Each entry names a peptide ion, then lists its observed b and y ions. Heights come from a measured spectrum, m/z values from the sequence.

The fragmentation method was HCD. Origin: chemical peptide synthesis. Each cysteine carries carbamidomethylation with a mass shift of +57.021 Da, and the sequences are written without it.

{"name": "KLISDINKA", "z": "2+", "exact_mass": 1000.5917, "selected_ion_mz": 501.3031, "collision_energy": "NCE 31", "peaks": [[218.150,53,"y2"],[242.186,24,"b2"],[332.193,29,"y3"],[647.336,37,"y6"],[670.413,27,"b6"],[760.420,100,"y7"],[784.456,30,"b7"],[873.504,76,"y8"]]}

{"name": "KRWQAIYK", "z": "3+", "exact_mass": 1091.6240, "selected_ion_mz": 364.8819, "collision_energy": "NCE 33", "peaks": [[147.113,76,"y1"],[212.134,1,"y3++"],[236.145,23,"b3++"],[247.652,1,"y4++"],[285.203,10,"b2"],[300.174,2,"b4++"],[310.176,100,"y2"],[335.693,12,"b5++"],[392.235,3,"b6++"],[423.260,17,"y3"],[482.772,13,"y7++"],[494.297,16,"y4"],[599.341,9,"b4"],[622.356,2,"y5"],[670.378,31,"b5"],[783.462,10,"b6"]]}

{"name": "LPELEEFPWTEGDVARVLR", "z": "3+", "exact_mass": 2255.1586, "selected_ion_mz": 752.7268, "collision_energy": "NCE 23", "peaks": [[175.119,6,"y1"],[211.144,30,"b2"],[340.187,39,"b3"],[357.243,10,"y6++"],[453.271,27,"b4"],[558.312,3,"y10++"],[582.313,20,"b5"],[699.878,85,"y12++"],[711.356,17,"b6"],[773.412,54,"y13++"],[837.934,60,"y14++"],[858.424,14,"b7"],[902.455,100,"y15++"],[958.997,61,"y16++"],[1023.518,66,"y17++"],[1072.045,15,"y18++"]]}

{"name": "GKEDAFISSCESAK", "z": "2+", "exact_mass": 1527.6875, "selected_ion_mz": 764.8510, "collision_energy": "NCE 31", "peaks": [[147.113,11,"y1"],[186.124,47,"b2"],[218.150,7,"y2"],[305.182,16,"y3"],[315.166,21,"b3"],[430.193,22,"b4"],[434.225,7,"y4"],[501.230,17,"b5"],[594.255,12,"y5"],[648.299,23,"b6"],[681.287,25,"y6"],[736.340,6,"y13++"],[761.383,22,"b7"],[768.319,100,"y7"],[848.415,3,"b8"],[881.403,69,"y8"],[935.447,1,"b9"],[1028.472,61,"y9"],[1095.478,1,"b10"],[1099.509,33,"y10"],[1214.536,39,"y11"],[1224.520,2,"b11"],[1343.578,32,"y12"]]}

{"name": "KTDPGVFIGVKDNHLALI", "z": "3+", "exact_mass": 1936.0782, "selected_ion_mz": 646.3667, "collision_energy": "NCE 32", "peaks": [[132.102,66,"y1"],[173.092,15,"b3++"],[230.150,12,"b2"],[245.186,52,"y2"],[345.177,54,"b3"],[429.740,12,"b8++"],[458.250,11,"b9++"],[598.320,30,"b6"],[686.367,39,"b13++"],[745.388,48,"b7"],[754.896,100,"b14++"],[796.962,21,"y15++"],[811.438,13,"b15++"],[846.957,18,"b16++"],[858.472,11,"b8"],[903.499,10,"b17++"],[923.531,13,"y8"],[1079.621,13,"y10"]]}

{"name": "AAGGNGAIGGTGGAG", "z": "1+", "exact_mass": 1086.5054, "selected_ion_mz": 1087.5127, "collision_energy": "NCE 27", "peaks": [[362.167,6,"y5"],[371.167,4,"b5"],[419.188,11,"y6"],[428.189,10,"b6"],[476.210,56,"y7"],[499.226,45,"b7"],[589.294,100,"y8"],[612.310,77,"b8"],[660.331,16,"y9"],[669.331,23,"b9"],[717.353,28,"y10"],[726.353,13,"b10"],[827.401,33,"b11"],[831.396,13,"y11"],[884.422,12,"b12"],[888.417,14,"y12"],[941.444,15,"b13"],[945.438,35,"y13"],[1012.481,36,"b14"]]}

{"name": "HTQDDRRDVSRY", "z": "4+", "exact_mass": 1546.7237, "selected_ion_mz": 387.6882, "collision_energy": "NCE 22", "peaks": [[239.114,2,"b2"],[317.842,18,"y7+++"],[342.157,6,"b8+++"],[356.184,100,"y8+++"],[425.214,2,"y3"],[437.213,2,"y10+++"],[470.896,15,"y11+++"],[476.260,1,"y7++"],[482.199,25,"b4"],[524.283,4,"y4"],[597.226,4,"b5"]]}

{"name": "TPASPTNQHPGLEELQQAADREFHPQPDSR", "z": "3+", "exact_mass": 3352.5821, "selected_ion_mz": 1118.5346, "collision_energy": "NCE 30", "peaks": [[175.119,7,"y1"],[199.108,8,"b2"],[262.151,68,"y2"],[270.145,9,"b3"],[357.177,12,"b4"],[454.230,2,"b5"],[474.231,5,"y4"],[634.810,17,"y10++"],[699.342,13,"y6"],[797.379,5,"b8"],[827.390,4,"y14++"],[836.401,4,"y7"],[891.419,5,"y15++"],[934.438,13,"b9"],[947.961,5,"y16++"],[983.469,7,"y8"],[1012.483,7,"y17++"],[1077.004,5,"y18++"],[1133.546,3,"y19++"],[1162.057,7,"y20++"],[1201.596,5,"b12"],[1210.583,100,"y21++"],[1268.613,5,"y10"],[1279.113,26,"y22++"],[1343.142,5,"y23++"],[1400.163,5,"y24++"],[1450.687,3,"y25++"],[1499.214,19,"y26++"],[1542.729,5,"y27++"],[1546.726,5,"b28++"],[1578.248,6,"y28++"]]}

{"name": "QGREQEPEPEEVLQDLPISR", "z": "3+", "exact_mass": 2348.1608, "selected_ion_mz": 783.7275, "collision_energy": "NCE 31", "peaks": [[175.119,17,"y1"],[236.648,5,"y4++"],[262.151,8,"y2"],[364.670,3,"b6++"],[375.235,4,"y3"],[413.196,7,"b7++"],[471.231,5,"b4"],[472.288,63,"y4"],[477.717,8,"b8++"],[526.244,4,"b9++"],[585.372,60,"y5"],[590.765,15,"b10++"],[599.290,10,"b5"],[655.286,47,"b11++"],[698.378,20,"y12++"],[700.399,58,"y6"],[704.821,16,"b12++"],[728.332,47,"b6"],[811.425,18,"y14++"],[825.385,6,"b7"],[825.392,6,"b14++"],[828.457,76,"y7"],[941.541,63,"y8"],[954.428,100,"b8"],[1040.610,19,"y9"],[1169.652,17,"y10"],[1180.523,8,"b10"],[1298.695,6,"y11"],[1309.566,15,"b11"],[1395.748,17,"y12"],[1408.634,7,"b12"],[1521.718,5,"b13"]]}

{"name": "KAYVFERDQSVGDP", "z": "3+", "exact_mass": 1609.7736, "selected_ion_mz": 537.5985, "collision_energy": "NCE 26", "peaks": [[116.071,77,"y1"],[200.139,2,"b2"],[231.098,7,"y2"],[288.119,1,"y3"],[363.203,3,"b3"],[462.271,5,"b4"],[505.259,2,"b8++"],[569.288,4,"b9++"],[609.340,2,"b5"],[612.804,22,"b10++"],[662.338,11,"b11++"],[690.849,11,"b12++"],[748.362,100,"b13++"]]}